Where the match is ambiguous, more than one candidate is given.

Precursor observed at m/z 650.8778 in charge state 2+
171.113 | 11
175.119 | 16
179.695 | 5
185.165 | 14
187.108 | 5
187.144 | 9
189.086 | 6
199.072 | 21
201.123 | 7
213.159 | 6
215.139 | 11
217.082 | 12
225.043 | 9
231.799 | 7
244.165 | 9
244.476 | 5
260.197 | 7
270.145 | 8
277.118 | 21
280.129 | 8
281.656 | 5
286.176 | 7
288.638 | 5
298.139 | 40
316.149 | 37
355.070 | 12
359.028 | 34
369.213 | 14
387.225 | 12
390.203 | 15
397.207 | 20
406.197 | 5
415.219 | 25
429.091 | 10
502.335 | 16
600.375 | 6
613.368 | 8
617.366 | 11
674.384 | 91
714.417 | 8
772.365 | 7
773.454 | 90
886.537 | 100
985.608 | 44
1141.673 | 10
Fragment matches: 175.119 is y1, 185.165 is int VI-CO, 187.108 is int SV, 187.144 is int TL-CO, 189.086 is a2, 199.072 is b2-H2O, 213.159 is int VI, 215.139 is int TL, 217.082 is b2, 286.176 is int SVV, 298.139 is b3-H2O, 316.149 is b3, 387.225 is y7²⁺, 397.207 is b4-H2O, 415.219 is b4, 502.335 is y4, 617.366 is y5, 674.384 is y6, 773.454 is y7, 886.537 is y8, 985.608 is y9
Peptide call: ESVVIVGDTLLR (prob. 99%)
PTMs: none; Elemental formula: C57H101N15O19; Calculated mass: 1299.7398 Da; Precursor error: +0.9 ppm; Cleavages seen: 8 of 11; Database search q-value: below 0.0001; Protein: 4Fe-4S Mo/W bis-MGD-type domain-containing protein (aq_116, O66518); Location: 233-244; Organism: Aquifex aeolicus

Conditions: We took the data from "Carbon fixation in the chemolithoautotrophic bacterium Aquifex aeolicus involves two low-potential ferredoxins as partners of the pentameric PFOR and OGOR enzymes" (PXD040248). This one is from Aquifex aeolicus. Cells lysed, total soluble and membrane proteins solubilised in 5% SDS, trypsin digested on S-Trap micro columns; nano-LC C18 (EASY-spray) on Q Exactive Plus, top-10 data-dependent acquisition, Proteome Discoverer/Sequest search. Recorded for this sample: strain: VF5; material: cells; medium: SME mineral medium with H2/CO2 and thiosulfate; time: late exponential phase; extract: soluble fraction. The proteins had been digested by trypsin. The spectra were recorded with HCD fragmentation.